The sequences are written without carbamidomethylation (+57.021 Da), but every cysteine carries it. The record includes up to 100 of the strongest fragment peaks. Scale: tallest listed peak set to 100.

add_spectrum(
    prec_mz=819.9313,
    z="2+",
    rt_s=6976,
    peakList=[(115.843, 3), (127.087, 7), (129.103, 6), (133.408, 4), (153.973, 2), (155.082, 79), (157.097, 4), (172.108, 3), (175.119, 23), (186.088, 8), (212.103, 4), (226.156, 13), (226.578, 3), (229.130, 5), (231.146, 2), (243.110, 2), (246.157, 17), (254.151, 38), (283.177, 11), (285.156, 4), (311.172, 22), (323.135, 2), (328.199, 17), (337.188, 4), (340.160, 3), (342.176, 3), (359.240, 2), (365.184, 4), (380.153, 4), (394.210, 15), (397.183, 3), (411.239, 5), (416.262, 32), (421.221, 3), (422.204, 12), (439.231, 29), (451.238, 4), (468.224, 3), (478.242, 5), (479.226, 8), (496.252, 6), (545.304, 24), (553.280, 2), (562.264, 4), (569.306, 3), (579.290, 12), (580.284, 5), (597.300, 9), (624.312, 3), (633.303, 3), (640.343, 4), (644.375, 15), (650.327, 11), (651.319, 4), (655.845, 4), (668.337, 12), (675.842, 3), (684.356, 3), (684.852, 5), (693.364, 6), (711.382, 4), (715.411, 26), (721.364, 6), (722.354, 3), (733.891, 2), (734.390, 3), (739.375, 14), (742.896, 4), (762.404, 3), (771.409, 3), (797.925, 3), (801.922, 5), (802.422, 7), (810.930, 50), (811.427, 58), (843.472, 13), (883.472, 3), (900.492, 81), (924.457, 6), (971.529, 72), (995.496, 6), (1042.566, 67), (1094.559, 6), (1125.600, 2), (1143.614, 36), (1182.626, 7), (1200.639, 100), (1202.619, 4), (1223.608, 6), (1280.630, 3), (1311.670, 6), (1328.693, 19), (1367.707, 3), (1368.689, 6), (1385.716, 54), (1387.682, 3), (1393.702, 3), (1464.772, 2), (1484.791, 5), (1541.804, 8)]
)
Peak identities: 127.087 a2 | 129.103 internal-GV-CO | 155.082 b2 | 157.097 internal-GV | 175.119 y1 | 186.088 internal-GQ | 226.156 a3 | 229.130 y2-NH3 | 243.110 internal-GQG | 246.157 y2 | 254.151 b3 | 283.177 a4 | 285.156 internal-VGQ | 311.172 b4 | 342.176 internal-GVGQ | 359.240 y3 | 416.262 y4 | 421.221 b5-H2O | 422.204 b5-NH3 | 439.231 b5 | 478.242 b6-H2O | 479.226 b6-NH3 | 496.252 b6 | 545.304 y5 | 569.306 a7 | 579.290 b7-H2O | 597.300 b7 | 640.343 a8 | 644.375 y6 | 650.327 b8-H2O | 655.845 y14-H2O^2 | 668.337 b8 | 684.356 y15-H2O^2 | 684.852 y15-NH3^2 | 693.364 y15^2 | 711.382 a9 | 715.411 y7 | 721.364 b9-H2O | 722.354 b9-NH3 | 733.891 y16-H2O^2 | 734.390 y16-NH3^2 | 739.375 b9 | 742.896 y16^2 | 762.404 y17-H2O^2 | 771.409 y17^2 | 810.930 prec-H2O^2 | 811.427 prec-NH3^2 | 843.472 y8 | 883.472 y9-NH3 | 900.492 y9 | 924.457 b11 | 971.529 y10 | 995.496 b12 | 1042.566 y11 | 1094.559 b13 | 1125.600 y12-H2O | 1143.614 y12 | 1182.626 y13-H2O | 1200.639 y13 | 1223.608 b14 | 1280.630 b15 | 1311.670 y14-NH3 | 1328.693 y14 | 1367.707 y15-H2O | 1368.689 y15-NH3 | 1385.716 y15 | 1393.702 b16 | 1484.791 y16 | 1541.804 y17
Sequence: PGVGQGTAAGQAVEGIAR
Est. probability: 99%
Modifications: none | Elemental formula: C68H115N23O24 | Calculated mass: 1637.8485 Da | Explained intensity: 89% | Cleavages seen: 17 of 17 | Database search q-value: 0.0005 | Neutral mass: 1637.848 Da

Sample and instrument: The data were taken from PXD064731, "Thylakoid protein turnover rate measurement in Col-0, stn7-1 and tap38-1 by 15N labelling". Sample species: Arabidopsis thaliana. Experimental condition: strain: Col-0; genotype: wild type; treatment: 15N metabolic labelling. The digest was prepared with trypsin. Measured on Orbitrap Exploris 240 (HCD).